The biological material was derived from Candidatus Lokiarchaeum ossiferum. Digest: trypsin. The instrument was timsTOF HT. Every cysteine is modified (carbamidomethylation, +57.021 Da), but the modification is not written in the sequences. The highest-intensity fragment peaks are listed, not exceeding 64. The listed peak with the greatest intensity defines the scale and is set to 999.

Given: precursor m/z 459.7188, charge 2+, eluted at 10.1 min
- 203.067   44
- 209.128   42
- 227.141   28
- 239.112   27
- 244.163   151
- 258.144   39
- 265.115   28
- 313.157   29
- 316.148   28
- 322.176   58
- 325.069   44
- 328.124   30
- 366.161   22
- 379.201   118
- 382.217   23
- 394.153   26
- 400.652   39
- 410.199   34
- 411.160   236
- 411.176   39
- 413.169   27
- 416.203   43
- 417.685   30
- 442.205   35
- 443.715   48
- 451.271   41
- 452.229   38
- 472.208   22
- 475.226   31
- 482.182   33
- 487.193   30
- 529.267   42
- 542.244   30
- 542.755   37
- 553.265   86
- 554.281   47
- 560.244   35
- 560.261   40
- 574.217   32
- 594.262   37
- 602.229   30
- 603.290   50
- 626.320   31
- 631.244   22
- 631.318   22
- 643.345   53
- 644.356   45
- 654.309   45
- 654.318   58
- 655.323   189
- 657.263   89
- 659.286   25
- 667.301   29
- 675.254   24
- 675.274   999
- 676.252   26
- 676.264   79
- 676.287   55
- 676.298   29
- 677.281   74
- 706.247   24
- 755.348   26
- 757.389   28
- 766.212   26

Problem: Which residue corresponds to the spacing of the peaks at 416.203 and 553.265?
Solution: Gap of 137.062 observed, consistent with residue mass 137.059 for histidine (H).

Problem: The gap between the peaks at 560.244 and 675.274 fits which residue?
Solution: The distance between the peaks is 115.030, which fits the residue mass of aspartate (D), 115.027.

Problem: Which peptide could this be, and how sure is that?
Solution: TYTHGDPK
Chance of being right: 90%

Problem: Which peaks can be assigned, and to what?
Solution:
  227.141 y2-NH3
  244.163 y2
  265.115 b2
  366.161 b3
  411.160 int THGD
  416.203 y4
  553.265 y5
  560.244 b5
  654.318 y6
  657.263 b6-H2O
  675.274 b6

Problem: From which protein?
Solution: YkgJ family cysteine cluster protein (NEF87_001395, A0ABY6HNX7), residues 209 to 216.